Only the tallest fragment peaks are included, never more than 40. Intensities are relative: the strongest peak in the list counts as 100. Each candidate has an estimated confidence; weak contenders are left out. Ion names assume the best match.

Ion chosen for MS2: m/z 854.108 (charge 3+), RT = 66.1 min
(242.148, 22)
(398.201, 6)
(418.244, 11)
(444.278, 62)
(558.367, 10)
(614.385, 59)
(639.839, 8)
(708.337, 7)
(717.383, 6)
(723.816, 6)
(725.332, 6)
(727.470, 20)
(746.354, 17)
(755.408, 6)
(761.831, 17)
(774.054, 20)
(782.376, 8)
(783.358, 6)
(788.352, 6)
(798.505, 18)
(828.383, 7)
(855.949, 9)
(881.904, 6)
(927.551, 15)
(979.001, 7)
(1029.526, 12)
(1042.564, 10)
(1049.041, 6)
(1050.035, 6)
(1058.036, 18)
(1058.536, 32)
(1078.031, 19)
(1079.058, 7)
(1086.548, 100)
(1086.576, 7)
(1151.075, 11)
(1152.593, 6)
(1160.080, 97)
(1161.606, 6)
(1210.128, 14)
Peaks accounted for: [(444.28, "y4"), (614.39, "y6 +GL"), (727.47, "y7 +L"), (798.51, "y8 +A"), (927.55, "y9 +E"), (1042.56, "y10 +D"), (979.00, "y18^2"), (1029.53, "y19^2 +T"), (1058.04, "y20^2 +G"), (1086.55, "y21^2 +G"), (1160.08, "y22^2 +F"), (242.15, "b3 +AAV"), (881.90, "b17^2"), (1049.04, "y20-H2O^2"), (1078.03, "y21-NH3^2"), (1151.08, "y22-H2O^2"), (1058.54, "y20^2+i")]
ID: AAVFGGTQSLHTNSFDEALGLPTVK
Estimated confidence: 90%
Elemental formula: C114H178N30O37; Calculated mass: 2559.2969 Da; Matched intensity: 72%; Cleavages seen: 11 of 24; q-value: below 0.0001; Protein: Methylmalonyl-CoA mutase, mitochondrial (MMUT, P22033); Residues: 376-400; Residues whose order the peaks leave open: A1-V3, Q8-F15, G20-L21, P22-K25

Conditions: The specimen is from Homo sapiens. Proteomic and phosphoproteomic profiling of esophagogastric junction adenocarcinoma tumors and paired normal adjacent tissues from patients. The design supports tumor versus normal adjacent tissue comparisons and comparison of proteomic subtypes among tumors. The protease used was trypsin. The experiment used autoflex as its mass spectrometer.